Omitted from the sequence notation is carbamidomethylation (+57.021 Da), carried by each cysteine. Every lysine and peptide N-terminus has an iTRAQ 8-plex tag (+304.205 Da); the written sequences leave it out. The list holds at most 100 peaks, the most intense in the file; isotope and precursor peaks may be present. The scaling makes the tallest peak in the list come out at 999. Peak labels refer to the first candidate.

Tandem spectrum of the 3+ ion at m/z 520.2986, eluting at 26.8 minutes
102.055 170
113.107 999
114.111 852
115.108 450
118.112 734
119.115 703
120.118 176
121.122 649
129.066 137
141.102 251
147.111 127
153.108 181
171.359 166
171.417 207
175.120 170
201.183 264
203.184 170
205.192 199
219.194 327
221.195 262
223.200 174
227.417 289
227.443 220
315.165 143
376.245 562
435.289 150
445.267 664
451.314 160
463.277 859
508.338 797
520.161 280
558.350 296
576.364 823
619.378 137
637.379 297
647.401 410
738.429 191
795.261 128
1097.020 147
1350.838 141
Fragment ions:
ion	m/z
reporter ion	113.107
b2	463.277
reporter ion	114.111
b3	576.364
y2	508.338
reporter ion	118.112
reporter ion	119.115
b2-H2O	445.267
reporter ion	121.122
b1	376.245
reporter ion	115.108
b4	647.401
y3	637.379
b3-H2O	558.350
y4	738.429
reporter ion	120.118
imm(E)	102.055
y1	451.314
a2	435.289
y3-H2O	619.378
Possible identities:
1. ASIASSTEGK (prob. 99%)
Modified residues: only the fixed ones | Molecular formula: C52[13C]14H115N17[15N]2O23 | Error: -5.4 ppm | Explained intensity: 72% | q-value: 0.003 | Residues whose order the peaks leave open: none

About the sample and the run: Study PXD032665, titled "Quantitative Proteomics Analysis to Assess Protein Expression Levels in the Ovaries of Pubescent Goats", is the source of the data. The sample was taken from Capra hircus. Recorded for this sample: strain: Anhui white goat; material: ovary; itraq mix: prepubertal and pubertal ovaries. Digestion was done with trypsin. Tandem mass spectra were obtained on Q Exactive HF.